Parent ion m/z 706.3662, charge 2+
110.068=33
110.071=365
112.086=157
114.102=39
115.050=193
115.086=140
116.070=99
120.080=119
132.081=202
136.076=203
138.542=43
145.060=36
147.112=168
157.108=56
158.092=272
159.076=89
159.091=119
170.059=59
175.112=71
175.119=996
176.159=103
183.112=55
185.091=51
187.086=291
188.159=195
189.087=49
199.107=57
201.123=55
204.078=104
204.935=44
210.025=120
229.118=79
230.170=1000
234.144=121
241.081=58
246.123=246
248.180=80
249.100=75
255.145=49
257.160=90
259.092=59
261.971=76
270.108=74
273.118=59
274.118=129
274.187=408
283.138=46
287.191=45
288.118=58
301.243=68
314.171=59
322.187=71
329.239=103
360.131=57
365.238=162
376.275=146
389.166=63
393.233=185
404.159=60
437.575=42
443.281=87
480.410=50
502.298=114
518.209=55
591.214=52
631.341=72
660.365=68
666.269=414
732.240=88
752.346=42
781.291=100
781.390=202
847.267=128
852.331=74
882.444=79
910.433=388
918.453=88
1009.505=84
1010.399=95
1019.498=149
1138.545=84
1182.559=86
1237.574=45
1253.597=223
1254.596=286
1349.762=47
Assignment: [TMT6plex]-YTTGEEVEVR
Probability: 99%
Lower-ranked matches: none
PTMs: a TMT 6/10/11-plex tag on the N-terminus
Molecular formula: C58[13C]4H99N14[15N]O22
Calculated monoisotopic mass: 1410.7194 Da
Error: -1.1 ppm
Explained intensity: 43%
Bonds covered: 7 of 9
From protein: ATP-dependent RNA helicase SUPV3L1, mitochondrial (SUPV3L1, Q8IYB8)
Protein positions: 334-343
Taxon: Homo sapiens
Observed mass: 1410.718 Da
Order not shown by the fragments: T3-E5
Peak identities:
  230.170 tag ion
  175.119 y1+
  274.187 y2+
  910.433 b6+
  158.092 y1-NH3+
  136.076 Y immonium
  781.390 b5+
  393.233 b1+
  365.238 a1+
  112.086 R-NH3 immonium
  1019.498 y9+
  502.298 y4+
  257.160 y2-NH3+
  918.453 y8+
  1138.545 b8+
  1009.505 b7+
  882.444 a6+
  270.108 internal TGE-H2O
  631.341 y5+
  389.166 internal TTGE
  288.118 internal TGE
  157.108 y1-H2O+

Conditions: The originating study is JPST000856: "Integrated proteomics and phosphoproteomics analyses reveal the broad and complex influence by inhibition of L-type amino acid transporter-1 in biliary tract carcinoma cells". The sample is from Homo sapiens. Sample details: strain: KKU-100; material: biliary tract cancer cells; extract: whole proteome. Protein digestion was performed with trypsin. Instrument for these spectra: Q Exactive.